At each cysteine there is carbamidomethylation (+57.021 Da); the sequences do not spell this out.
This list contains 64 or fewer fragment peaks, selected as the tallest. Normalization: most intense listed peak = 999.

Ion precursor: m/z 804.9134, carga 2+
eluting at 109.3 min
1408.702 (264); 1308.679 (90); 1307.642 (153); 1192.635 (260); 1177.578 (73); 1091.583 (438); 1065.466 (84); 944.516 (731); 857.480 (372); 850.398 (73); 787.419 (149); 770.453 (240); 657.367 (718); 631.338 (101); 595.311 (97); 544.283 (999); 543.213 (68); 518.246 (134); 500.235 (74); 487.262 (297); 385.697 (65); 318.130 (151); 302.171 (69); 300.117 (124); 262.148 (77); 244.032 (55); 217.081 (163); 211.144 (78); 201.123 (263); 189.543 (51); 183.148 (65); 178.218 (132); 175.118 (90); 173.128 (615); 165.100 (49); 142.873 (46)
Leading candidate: SITDTFSSILGPQSR (0.99)
Modifications: none
Molecular formula: C69H113N19O25
Theoretical neutral mass: 1607.8155 Da
Intensity explained: 83%
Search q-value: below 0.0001
Precursor neutral mass: 1607.812 Da
Marked peaks:
* 173.128 = a2
* 175.118 = y1
* 201.123 = b2
* 217.081 = internal TD
* 262.148 = y2
* 300.117 = internal TDT-H2O
* 302.171 = b3
* 318.130 = internal TDT
* 487.262 = y4
* 500.235 = b5-H2O
* 518.246 = b5
* 544.283 = y5
* 657.367 = y6
* 770.453 = y7
* 857.480 = y8
* 944.516 = y9
* 1091.583 = y10
* 1192.635 = y11
* 1307.642 = y12
* 1408.702 = y13

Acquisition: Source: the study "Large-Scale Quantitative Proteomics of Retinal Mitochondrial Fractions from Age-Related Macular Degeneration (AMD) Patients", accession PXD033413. The origin of the sample is Homo sapiens. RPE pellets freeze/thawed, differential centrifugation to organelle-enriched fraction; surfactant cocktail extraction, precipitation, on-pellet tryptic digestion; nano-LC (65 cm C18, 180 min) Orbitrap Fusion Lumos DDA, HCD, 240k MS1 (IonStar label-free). The sample: material: retinal pigment epithelium, organelle-enriched fraction; clinical group: no AMD (Minnesota Grading System stage 1). Proteolytic enzyme: trypsin. Data were collected on Orbitrap Fusion Lumos.